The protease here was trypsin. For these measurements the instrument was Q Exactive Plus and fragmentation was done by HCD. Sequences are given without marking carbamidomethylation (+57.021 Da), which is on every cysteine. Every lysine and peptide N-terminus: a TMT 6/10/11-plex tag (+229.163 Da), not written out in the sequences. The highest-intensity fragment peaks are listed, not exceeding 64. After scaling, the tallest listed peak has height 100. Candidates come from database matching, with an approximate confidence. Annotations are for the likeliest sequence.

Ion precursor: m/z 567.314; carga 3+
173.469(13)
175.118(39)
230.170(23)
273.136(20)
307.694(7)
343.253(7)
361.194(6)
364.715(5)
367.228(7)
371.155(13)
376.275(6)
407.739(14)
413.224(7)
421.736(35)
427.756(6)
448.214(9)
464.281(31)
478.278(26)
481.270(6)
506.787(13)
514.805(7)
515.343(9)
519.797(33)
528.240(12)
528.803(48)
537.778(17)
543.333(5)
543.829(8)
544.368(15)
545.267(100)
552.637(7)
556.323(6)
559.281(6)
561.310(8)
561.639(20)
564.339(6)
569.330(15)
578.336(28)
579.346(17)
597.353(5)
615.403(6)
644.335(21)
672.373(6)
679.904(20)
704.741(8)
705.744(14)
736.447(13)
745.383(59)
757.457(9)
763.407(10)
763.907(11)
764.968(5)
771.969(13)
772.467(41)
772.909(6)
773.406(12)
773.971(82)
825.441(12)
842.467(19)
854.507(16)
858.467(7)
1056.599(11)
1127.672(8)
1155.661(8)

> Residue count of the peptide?
Its length is 13 residues.

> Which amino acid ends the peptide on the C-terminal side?
Arginine, i.e. R.

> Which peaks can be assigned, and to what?
y1 at 175.12, y4 at 448.21, y5 at 545.27, y5^2+ at 273.14, y6 at 644.34, y7 at 745.38, y8 at 858.47, b3^2+ at 307.69, b4^2+ at 364.72, b5 at 842.47, b5^2+ at 421.74, b6^2+ at 478.28, b7 at 1056.60, b7^2+ at 528.80, b8 at 1155.66, b8^2+ at 578.34, b12^2+ at 763.41, y5-NH3 at 528.24, b3-NH3 at 597.35, b5-NH3 at 825.44, b5-NH3^2+ at 413.22, b7-H2O^2+ at 519.80, b8-H2O^2+ at 569.33, a8 at 1127.67, precursor-H2O^3+ at 561.31, precursor-NH3^3+ at 561.64, internal PGTD at 371.16, whole tag at 230.17, b12^2+ iso1 at 763.91

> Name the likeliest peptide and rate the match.
RVENNITVPGTDR
Probability correct: 99%